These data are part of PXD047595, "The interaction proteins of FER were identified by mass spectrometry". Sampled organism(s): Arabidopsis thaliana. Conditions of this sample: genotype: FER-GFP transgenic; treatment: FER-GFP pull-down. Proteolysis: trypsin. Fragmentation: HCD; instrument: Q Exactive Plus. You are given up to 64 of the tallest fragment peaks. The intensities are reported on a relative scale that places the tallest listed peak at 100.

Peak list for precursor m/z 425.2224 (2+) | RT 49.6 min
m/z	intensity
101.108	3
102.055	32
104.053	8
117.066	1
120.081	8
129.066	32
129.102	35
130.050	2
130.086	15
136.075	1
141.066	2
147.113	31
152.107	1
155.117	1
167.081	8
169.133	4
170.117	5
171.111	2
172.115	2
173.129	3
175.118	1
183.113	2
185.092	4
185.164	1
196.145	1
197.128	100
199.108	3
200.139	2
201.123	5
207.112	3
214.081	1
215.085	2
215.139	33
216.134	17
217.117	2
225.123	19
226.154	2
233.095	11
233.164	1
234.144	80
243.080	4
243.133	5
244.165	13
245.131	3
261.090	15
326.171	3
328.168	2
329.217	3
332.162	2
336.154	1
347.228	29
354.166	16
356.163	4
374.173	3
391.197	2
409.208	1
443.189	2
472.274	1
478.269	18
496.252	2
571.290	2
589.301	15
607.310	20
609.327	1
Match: EIEMLSK, probability 75%; alternatively ELEMLSK, probability 25%
I/L variants: identical fragment masses.
Marked peaks for the leading candidate: {"147.113": "y1", "234.144": "y2", "347.228": "y3", "478.269": "y4", "607.310": "y5", "243.133": "b2", "129.102": "y1-H2O", "130.086": "y1-NH3", "216.134": "y2-H2O", "217.117": "y2-NH3", "329.217": "y3-H2O", "589.301": "y5-H2O", "225.123": "b2-H2O", "354.166": "b3-H2O", "102.055": "a1", "215.139": "a2", "173.129": "internal LS-CO", "183.113": "internal LS-H2O", "201.123": "internal LS", "233.095": "internal EM-CO", "243.080": "internal EM-H2O", "245.131": "internal ML", "261.090": "internal EM", "332.162": "internal MLS", "356.163": "internal IEM-H2O", "374.173": "internal IEM", "101.108": "immonium K", "104.053": "immonium M"}